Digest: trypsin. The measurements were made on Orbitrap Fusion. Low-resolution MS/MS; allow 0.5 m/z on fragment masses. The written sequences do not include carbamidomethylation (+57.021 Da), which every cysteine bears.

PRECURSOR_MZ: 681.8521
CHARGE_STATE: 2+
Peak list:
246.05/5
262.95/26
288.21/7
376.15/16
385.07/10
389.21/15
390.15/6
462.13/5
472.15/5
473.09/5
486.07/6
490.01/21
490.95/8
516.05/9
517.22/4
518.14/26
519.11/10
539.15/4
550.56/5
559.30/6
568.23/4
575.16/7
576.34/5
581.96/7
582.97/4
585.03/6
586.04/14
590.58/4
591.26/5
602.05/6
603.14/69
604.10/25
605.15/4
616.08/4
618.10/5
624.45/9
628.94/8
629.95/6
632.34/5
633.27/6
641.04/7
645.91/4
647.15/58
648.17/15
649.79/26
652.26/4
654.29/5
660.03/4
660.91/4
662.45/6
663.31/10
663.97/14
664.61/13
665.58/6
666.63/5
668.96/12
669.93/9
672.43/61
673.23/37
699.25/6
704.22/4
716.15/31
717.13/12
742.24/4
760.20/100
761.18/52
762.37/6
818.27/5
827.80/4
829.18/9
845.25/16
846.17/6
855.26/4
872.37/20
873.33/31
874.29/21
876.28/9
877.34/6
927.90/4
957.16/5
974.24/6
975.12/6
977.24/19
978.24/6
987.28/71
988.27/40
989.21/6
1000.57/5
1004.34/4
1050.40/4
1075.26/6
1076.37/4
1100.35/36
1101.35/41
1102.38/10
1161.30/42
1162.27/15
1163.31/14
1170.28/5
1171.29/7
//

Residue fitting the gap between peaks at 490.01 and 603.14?
The spacing of 113.13 matches leucine or isoleucine (L/I), whose residue mass is 113.08.

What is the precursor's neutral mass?
That works out to 1361.690 Da: (m/z − 1.00728) × 2.

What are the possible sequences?
DM[Oxidation]INILEETIR, probability 0.99

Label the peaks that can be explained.
760.20 is y6 | 987.28 is y8 | 603.14 is b5 | 672.43 is parent-H2O++ | 647.15 is y5 | 761.18 is y6 M+1 | 988.27 is y8 M+1 | 1100.35 is y9 | 873.33 is y7 | 716.15 is b6 | 262.95 is b2 | 518.14 is y4 | 604.10 is b5 M+1 | 874.29 is y7 M+1 | 490.01 is b4 | 845.25 is b7 | 648.17 is y5 M+1 | 389.21 is y3 | 586.04 is b5-NH3 | 717.13 is b6 M+1 | 519.11 is y4 M+1 | 624.45 is y10++ | 490.95 is b4 M+1 | 1171.29 is b10-NH3 | 575.16 is a5 | 585.03 is b5-H2O | 699.25 is b6-NH3 | 974.24 is b8 | 1075.26 is b9 | 846.17 is b7 M+1 | 957.16 is b8-NH3 | 462.13 is a4 | 855.26 is y7-H2O | 742.24 is y6-H2O | 1076.37 is b9 M+1

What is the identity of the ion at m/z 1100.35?
m/z 1100.35 is identified as y9, representing the last 9 residues (INILEETIR), charge 1+.

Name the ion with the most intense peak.
Ion: y6. m/z: 760.20. Corresponds to the last 6 residues (LEETIR), charge 1+.

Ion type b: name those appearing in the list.
b2, b4, b5, b6, b7, b8 and b9.

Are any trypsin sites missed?
No missed cleavages.